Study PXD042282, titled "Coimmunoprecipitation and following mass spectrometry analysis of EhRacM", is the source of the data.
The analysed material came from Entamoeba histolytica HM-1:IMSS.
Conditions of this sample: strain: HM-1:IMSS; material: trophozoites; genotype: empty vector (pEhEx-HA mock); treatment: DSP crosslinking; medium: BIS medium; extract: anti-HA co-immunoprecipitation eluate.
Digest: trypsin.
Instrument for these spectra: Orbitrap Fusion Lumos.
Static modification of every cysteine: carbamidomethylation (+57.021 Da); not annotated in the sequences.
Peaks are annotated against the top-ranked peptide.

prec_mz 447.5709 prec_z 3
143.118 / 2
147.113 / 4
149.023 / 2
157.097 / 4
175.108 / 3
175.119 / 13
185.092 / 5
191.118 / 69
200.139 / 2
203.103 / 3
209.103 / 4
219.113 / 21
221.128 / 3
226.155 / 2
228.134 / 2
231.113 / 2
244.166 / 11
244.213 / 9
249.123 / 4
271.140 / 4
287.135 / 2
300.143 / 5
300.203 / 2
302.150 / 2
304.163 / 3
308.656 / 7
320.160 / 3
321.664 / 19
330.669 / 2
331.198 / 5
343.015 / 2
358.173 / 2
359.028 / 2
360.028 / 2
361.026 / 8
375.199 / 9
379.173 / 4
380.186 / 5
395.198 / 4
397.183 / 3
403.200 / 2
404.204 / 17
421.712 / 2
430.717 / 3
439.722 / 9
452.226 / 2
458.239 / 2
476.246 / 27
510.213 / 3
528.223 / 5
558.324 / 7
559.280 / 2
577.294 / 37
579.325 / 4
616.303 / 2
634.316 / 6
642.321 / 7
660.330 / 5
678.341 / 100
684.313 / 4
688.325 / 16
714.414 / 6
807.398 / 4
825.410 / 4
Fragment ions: 147.113 [y1], 244.166 [y2], 331.198 [y3], 558.324 [y5], 714.414 [y7], 209.103 [b2], 397.183 [b4], 528.223 [b5], 684.313 [b7], 226.155 [y2-H2O], 157.097 [y3-H2O(2+)], 379.173 [b4-H2O], 510.213 [b5-H2O]
Ranked matches:
  AHSTMVGVNLSPK, very likely
Modifications: none; Formula: C57H97N17O18S; Precursor error: -0.7 ppm; Share of listed intensity explained: 12%; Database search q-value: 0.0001; Protein: Phosphoglycerate kinase (EHI_188180, C4M192); Residues: 169-181; Taxon: Entamoeba histolytica; Observed mass: 1339.691 Da; Residues the ladder does not order: A1-H2, S3-T4, N9-L10